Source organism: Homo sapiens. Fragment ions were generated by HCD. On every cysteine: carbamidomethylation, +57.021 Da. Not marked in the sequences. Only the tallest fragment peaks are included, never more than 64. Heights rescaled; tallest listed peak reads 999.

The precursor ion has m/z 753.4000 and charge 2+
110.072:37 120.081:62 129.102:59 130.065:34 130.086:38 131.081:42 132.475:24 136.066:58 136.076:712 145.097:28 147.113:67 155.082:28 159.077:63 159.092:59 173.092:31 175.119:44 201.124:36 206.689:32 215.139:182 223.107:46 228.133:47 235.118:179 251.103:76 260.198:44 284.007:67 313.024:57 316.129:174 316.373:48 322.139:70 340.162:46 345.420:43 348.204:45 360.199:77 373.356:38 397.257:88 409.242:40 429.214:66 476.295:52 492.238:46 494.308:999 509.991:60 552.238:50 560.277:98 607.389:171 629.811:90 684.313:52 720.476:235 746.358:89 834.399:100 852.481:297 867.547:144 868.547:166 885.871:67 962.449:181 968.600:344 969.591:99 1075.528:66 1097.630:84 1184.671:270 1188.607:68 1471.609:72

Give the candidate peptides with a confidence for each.
* SAYSETFLLPHLK | near certain, 99%

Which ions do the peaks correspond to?
| m/z | ion |
|---|---|
| 494.308 | y4 |
| 136.076 | immonium Y |
| 968.600 | y8 |
| 1184.671 | y10 |
| 720.476 | y6 |
| 235.118 | internal-PH |
| 607.389 | y5 |
| 867.547 | y7 |
| 397.257 | y3 |
| 1097.630 | y9 |
| 251.103 | internal-YS |
| 322.139 | b3 |
| 147.113 | y1 |
| 159.077 | b2 |
| 120.081 | immonium F |
| 129.102 | y1-H2O |
| 476.295 | y4-H2O |
| 223.107 | internal-YS-CO |
| 348.204 | internal-LPH |
| 260.198 | y2 |
| 131.081 | a2 |
| 130.086 | y1-NH3 |
| 110.072 | immonium H |

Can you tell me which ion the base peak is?
That's y4 at m/z 494.308, in other words the last 4 residues (PHLK), charge 1+.

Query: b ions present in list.
b2 and b3.

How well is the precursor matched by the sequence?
-4.7 ppm, based on a calculated m/z of 753.4036.

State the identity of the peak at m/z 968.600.
m/z 968.600 corresponds to y8, i.e. the last 8 residues (TFLLPHLK), charge 1+.